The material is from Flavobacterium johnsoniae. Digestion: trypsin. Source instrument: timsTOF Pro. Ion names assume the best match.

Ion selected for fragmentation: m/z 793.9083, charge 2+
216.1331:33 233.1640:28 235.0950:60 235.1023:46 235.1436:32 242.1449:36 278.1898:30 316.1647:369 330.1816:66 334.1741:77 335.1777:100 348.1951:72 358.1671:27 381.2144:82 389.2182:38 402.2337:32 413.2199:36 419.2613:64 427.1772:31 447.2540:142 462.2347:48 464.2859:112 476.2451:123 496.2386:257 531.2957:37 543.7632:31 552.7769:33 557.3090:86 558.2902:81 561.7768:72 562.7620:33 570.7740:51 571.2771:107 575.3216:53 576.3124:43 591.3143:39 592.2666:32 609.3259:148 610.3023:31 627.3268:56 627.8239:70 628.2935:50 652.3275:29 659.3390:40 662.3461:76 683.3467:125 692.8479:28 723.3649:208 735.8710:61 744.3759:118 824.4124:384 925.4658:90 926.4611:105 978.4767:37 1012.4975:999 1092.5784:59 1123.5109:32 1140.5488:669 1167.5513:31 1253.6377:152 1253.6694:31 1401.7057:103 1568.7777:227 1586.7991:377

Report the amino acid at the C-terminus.
The residue is lysine (K).

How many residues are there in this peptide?
14 residues.

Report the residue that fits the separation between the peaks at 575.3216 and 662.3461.
gap=87.0245; residue=serine (S); residue mass=87.0320

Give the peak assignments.
381.2144 (y(3)), 496.2386 (y(4)), 609.3259 (y(5)), 723.3649 (y(6)), 824.4124 (y(7)), 925.4658 (y(8)), 1012.4975 (y(9)), 1140.5488 (y(10)), 570.7740 (y(10)²⁺), 1253.6377 (y(11)), 627.3268 (y(11)²⁺), 744.3759 (y(13)²⁺), 334.1741 (b(3)), 447.2540 (b(4)), 575.3216 (b(5)), 662.3461 (b(6)), 978.4767 (b(9)), 216.1331 (y(2)-H2O), 591.3143 (y(5)-H2O), 1123.5109 (y(10)-NH3), 561.7768 (y(10)-H2O²⁺), 735.8710 (y(13)-NH3²⁺), 316.1647 (b(3)-H2O), 557.3090 (b(5)-H2O), 558.2902 (b(5)-NH3), 419.2613 (a(4)), 1586.7991 (precursor), 389.2182 (FLQ internal), 476.2451 (SFLQ internal), 627.8239 (y(11)²⁺ iso1), 926.4611 (y(8) iso1)

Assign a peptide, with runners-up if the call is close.
  VSFLQSTTNLDFSK, secure

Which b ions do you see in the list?
b3, b4, b5, b6 and b9.